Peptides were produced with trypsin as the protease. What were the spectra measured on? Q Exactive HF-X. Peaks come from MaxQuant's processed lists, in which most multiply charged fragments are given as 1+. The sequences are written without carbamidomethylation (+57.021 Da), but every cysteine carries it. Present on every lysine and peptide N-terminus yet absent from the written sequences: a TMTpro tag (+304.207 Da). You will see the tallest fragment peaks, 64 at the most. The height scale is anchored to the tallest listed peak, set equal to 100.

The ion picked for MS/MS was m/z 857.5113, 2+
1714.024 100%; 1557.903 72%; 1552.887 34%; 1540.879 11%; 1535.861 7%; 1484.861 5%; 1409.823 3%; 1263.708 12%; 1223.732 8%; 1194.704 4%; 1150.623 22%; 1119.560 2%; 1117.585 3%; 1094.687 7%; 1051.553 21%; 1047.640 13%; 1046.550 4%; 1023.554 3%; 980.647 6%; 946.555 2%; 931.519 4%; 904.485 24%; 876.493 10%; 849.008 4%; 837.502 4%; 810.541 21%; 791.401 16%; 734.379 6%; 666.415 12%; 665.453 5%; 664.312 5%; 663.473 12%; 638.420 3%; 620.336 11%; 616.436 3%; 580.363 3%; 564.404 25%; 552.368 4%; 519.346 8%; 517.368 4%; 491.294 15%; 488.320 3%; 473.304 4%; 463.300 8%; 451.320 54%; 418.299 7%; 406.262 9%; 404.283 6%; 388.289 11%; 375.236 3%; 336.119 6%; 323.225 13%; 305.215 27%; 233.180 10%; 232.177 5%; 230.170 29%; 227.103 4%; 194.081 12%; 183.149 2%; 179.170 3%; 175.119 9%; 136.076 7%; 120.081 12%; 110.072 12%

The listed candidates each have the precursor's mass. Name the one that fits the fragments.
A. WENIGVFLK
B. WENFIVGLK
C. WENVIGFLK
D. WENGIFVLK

Option D, WENGIFVLK.

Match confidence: almost certain, 99%
Identified fragments: 451.320 is y1, 564.404 is y2, 663.473 is y3, 810.541 is y4, 980.647 is y6, 1094.687 is y7, 1223.732 is y8, 491.294 is b1, 620.336 is b2, 734.379 is b3, 791.401 is b4, 904.485 is b5, 1051.553 is b6, 1150.623 is b7, 1263.708 is b8, 463.300 is a1, 876.493 is a5, 1023.554 is a6, 849.008 is precursor-17^2+, 1714.024 is precursor, 120.081 is Imm-F, 305.215 is whole tag